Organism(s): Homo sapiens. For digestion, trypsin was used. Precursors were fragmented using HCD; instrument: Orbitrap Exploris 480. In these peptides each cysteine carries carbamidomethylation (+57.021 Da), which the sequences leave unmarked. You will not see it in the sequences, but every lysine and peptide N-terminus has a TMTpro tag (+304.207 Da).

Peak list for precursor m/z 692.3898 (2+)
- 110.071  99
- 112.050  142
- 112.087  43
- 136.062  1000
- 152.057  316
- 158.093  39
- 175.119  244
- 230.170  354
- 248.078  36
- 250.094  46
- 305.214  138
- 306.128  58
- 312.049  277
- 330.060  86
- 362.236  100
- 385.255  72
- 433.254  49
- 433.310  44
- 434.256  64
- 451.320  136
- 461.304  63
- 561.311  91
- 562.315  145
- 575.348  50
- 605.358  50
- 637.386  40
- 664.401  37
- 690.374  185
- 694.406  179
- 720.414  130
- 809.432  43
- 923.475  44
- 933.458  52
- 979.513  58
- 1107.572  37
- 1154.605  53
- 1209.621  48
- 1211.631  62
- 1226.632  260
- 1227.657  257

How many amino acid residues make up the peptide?
Peptide length = 8 residues.

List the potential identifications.
GVNN[Deamidated]GGEK (99%)

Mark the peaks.
* 305.214 = intact tag
* 362.236 = b(1)
* 433.310 = a(2)
* 451.320 = y(1)
* 461.304 = b(2)
* 575.348 = b(3)
* 637.386 = y(3)
* 690.374 = b(4)
* 694.406 = y(4)
* 809.432 = y(5)
* 923.475 = y(6)
* 933.458 = b(7)

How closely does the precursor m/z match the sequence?
Compared with the calculated m/z (692.3898), the error amounts to 0.0 ppm.

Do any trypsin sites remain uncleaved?
None present.

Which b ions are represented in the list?
b1, b2, b3, b4 and b7.

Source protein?
Protein PBDC1 (PBDC1, Q9BVG4), residues 170 to 177.